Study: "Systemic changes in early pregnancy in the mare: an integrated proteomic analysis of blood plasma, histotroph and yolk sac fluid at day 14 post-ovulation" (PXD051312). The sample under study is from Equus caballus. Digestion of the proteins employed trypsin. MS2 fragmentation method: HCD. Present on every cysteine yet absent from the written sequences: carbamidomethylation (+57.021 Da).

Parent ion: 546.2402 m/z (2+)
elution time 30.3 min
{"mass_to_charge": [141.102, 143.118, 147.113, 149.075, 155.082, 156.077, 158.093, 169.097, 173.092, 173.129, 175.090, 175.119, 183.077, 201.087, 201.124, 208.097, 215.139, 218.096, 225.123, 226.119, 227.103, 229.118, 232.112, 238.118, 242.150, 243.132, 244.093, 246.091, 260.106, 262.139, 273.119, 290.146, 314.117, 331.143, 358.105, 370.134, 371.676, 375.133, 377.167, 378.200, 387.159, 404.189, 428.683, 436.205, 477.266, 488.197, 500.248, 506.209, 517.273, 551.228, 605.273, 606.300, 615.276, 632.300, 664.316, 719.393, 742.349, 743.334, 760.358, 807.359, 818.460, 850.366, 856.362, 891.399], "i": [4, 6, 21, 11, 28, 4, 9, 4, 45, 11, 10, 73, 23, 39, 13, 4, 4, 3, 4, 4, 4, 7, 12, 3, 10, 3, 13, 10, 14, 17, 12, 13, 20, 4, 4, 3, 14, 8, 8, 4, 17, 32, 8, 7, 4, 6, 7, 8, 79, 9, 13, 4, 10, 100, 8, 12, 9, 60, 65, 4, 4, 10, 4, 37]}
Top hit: EAMQDLNDR
Probability: 0.90
Mods: none | Monoisotopic mass: 1090.4713 Da | Share of listed intensity explained: 72% | Measured neutral mass: 1090.466 Da
Matched peaks: {"158.093": "y1-NH3", "173.092": "a2", "175.119": "y1", "183.077": "b2-H2O", "201.087": "b2", "201.124": "internal DL-CO", "229.118": "internal DL", "232.112": "internal MQ-CO", "244.093": "internal QD", "260.106": "internal MQ", "273.119": "y2-NH3", "290.146": "y2", "314.117": "b3-H2O", "331.143": "internal AMQ", "371.676": "y6-H2O++", "375.133": "internal MQD", "387.159": "y3-NH3", "404.189": "y3", "500.248": "y4-NH3", "517.273": "y4", "615.276": "y5-NH3", "632.300": "y5", "742.349": "y6-H2O", "743.334": "y6-NH3", "760.358": "y6", "891.399": "y7"}